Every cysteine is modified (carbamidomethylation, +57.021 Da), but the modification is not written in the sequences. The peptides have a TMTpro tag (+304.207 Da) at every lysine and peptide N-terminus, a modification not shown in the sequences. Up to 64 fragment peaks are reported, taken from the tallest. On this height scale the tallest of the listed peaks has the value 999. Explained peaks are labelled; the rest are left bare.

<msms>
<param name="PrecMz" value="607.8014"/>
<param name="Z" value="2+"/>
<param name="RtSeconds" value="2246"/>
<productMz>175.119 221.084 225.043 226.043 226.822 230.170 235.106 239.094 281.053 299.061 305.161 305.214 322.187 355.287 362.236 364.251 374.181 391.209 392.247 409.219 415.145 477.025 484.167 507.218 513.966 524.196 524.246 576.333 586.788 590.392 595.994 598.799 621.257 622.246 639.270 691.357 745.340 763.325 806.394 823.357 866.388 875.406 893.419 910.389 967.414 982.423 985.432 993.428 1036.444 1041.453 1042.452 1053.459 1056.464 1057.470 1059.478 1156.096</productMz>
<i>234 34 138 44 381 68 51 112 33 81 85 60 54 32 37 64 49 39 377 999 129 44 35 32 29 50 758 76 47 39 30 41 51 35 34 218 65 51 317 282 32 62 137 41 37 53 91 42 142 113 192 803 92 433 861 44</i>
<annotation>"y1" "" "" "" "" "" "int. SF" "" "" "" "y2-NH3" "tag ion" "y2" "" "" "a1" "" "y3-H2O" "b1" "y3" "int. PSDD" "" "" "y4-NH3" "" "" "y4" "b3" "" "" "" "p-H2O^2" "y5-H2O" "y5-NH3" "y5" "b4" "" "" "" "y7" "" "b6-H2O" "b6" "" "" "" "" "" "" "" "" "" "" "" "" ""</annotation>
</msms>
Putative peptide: SPSDDSFR [confident]
Modifications: only the fixed ones
Error: -1.4 ppm
Bonds covered: 6 of 7
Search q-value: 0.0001
Order not fixed by the main ion series: P2-S3

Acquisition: The digestion used trypsin. MS/MS acquired on Orbitrap Fusion Lumos.